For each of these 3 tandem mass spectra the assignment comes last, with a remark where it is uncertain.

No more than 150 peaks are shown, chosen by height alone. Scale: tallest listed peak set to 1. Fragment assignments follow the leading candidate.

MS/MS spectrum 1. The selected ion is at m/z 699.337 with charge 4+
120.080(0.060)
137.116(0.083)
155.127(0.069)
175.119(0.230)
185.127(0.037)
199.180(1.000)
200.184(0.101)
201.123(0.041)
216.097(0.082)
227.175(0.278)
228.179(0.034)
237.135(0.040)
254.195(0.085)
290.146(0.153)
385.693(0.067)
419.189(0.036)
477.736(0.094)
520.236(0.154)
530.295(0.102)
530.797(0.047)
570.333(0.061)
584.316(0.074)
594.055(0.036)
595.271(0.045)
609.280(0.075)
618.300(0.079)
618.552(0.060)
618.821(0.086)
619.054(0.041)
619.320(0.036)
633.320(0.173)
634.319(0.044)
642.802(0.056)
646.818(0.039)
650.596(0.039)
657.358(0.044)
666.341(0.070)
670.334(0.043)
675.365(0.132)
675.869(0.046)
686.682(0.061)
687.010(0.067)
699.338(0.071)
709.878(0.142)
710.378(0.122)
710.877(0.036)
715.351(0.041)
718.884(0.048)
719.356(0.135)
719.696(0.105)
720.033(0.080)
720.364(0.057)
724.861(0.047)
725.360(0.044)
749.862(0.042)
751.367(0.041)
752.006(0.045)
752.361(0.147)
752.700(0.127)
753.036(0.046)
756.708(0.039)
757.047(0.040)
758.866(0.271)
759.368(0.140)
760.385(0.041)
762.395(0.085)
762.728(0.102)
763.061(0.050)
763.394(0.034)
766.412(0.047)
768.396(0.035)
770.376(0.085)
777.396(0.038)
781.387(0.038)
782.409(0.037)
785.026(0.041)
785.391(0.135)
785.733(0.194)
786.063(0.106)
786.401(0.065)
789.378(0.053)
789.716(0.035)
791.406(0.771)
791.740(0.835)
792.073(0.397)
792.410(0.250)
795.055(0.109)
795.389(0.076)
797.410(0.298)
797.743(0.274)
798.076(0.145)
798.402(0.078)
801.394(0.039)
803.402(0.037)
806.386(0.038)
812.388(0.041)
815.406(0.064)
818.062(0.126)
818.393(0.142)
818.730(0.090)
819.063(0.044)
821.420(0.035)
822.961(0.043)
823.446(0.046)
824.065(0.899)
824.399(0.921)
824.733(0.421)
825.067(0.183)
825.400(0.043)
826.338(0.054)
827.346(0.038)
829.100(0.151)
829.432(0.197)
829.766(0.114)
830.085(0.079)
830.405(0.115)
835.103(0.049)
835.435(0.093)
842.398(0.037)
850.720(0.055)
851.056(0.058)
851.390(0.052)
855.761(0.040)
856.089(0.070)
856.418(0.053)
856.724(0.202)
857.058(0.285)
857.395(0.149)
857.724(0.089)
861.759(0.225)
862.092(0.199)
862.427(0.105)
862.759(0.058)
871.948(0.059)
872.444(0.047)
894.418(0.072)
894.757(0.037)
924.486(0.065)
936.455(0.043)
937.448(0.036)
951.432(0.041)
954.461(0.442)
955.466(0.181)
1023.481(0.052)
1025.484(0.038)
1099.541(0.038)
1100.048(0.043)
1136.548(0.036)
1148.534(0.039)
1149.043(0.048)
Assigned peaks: 175.12 = y(1) | 290.15 = y(2) | 419.19 = y(3) | 520.24 = y(4) | 633.32 = y(5) | 770.38 = y(6) | 385.69 = y(6)^2 | 954.46 = y(8) | 477.74 = y(8)^2 | 752.01 = y(18)^3 | 785.03 = y(19)^3 | 856.72 = y(21)^3 | 642.80 = y(21)^4 | 894.42 = y(22)^3 | 227.18 = b(2) | 752.36 = y(6)-H2O | 936.46 = y(8)-H2O | 1023.48 = y(9)-H3PO4 | 871.95 = b(15)-H3PO4^2 | 199.18 = a(2) | 699.34 = p^4 | 200.18 = a(2) M+1 | 228.18 = b(2) M+1 | 634.32 = y(5) M+1 | 857.06 = y(21)^3 M+1 | 857.40 = y(21)^3 M+2 | 857.72 = y(21)^3 M+3 | 872.44 = b(15)-H3PO4^2 M+1 | 894.76 = y(22)^3 M+1 | 937.45 = y(8)-H2O M+1 | 955.47 = y(8) M+1
Likeliest peptide: LLSQVVRPQES(+79.97)RSLS(+79.97)PSHLTEDR (low, 40%) or LLSQVVRPQESRS(+79.97)LS(+79.97)PSHLTEDR (very low, 30%) or LLS(+79.97)QVVRPQESRSLS(+79.97)PSHLTEDR (very low, 25%)
Source protein: Zinc finger CCCH domain-containing protein 13 (ZC3H13, Q5T200)
Species: Homo sapiens

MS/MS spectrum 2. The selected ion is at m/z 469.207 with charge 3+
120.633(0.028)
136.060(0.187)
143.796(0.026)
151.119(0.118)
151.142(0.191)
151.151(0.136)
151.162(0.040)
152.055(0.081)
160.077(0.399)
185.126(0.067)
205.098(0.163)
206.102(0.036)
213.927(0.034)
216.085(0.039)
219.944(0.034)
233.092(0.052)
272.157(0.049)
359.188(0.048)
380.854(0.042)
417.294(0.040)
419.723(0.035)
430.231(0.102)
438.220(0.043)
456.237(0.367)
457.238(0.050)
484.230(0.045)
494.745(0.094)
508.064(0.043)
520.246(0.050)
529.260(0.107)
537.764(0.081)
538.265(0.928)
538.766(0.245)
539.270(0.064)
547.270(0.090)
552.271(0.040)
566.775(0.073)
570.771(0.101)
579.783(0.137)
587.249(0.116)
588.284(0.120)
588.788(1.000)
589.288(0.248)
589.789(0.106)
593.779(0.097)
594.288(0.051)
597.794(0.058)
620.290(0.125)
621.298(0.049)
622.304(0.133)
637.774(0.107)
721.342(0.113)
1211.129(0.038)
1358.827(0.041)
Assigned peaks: 185.13 = y(1) | 272.16 = y(2) | 359.19 = y(3) | 456.24 = y(4) | 587.25 = y(10)^2 | 637.77 = y(11)^2 | 233.09 = b(2) | 438.22 = y(4)-H2O | 622.30 = y(6)-H3PO4 | 430.23 = y(8)-H3PO4^2 | 494.75 = y(9)-H3PO4^2 | 538.27 = y(10)-H3PO4^2 | 588.79 = y(11)-H3PO4^2 | 205.10 = a(2) | 484.23 = internal TSER(+10.01) | 206.10 = a(2) M+1 | 457.24 = y(4) M+1 | 538.77 = y(10)-H3PO4^2 M+1 | 539.27 = y(10)-H3PO4^2 M+2 | 589.29 = y(11)-H3PO4^2 M+1 | 589.79 = y(11)-H3PO4^2 M+2
Likeliest peptide: MTSER(+10.01)APS(+79.97)PSSR(+10.01) (very high, 99%)
Calculated monoisotopic mass: 1404.5972 Da
Share of listed intensity explained: 59%
Source protein: Serine/arginine repetitive matrix protein 2 (SRRM2, Q9UQ35)
Species: Homo sapiens

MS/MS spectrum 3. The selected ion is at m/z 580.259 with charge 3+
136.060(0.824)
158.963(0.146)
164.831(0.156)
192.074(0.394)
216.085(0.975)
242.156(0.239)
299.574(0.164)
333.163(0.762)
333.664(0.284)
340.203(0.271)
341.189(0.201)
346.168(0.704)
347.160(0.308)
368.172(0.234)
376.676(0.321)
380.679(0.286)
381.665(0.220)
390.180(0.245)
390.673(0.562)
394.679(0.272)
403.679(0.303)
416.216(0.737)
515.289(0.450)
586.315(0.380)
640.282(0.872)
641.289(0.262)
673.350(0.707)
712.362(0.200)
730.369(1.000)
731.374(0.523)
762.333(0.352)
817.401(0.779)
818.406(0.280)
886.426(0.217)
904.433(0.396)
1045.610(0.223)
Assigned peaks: 242.16 = y(2) | 416.22 = y(4) | 515.29 = y(5) | 586.32 = y(6) | 673.35 = y(7) | 730.37 = y(8) | 817.40 = y(9) | 904.43 = y(10) | 712.36 = y(8)-H2O | 886.43 = y(10)-H2O | 640.28 = b(6)-H3PO4 | 641.29 = b(6)-H3PO4 M+1 | 731.37 = y(8) M+1 | 818.41 = y(9) M+1
Likeliest peptide: TSR(+10.01)DTS(+79.97)PSSGSAVSSSK(+8.01) (low, 50%) or TS(+79.97)R(+10.01)DTSPSSGSAVSSSK(+8.01) (very low, 20%) or T(+79.97)SR(+10.01)DTSPSSGSAVSSSK(+8.01) (very low, 20%) or TSR(+10.01)DT(+79.97)SPSSGSAVSSSK(+8.01) (very low, 10%)
Source protein: Periphilin-1 (PPHLN1, Q8NEY8)
Species: Homo sapiens

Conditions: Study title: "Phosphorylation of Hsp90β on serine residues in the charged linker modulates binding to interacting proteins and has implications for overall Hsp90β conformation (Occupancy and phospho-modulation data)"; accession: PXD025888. Source organism: Homo sapiens. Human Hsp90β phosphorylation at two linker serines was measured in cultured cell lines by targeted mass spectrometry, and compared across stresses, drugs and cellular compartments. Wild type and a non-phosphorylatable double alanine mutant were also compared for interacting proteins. The peptides were measured on Orbitrap Fusion.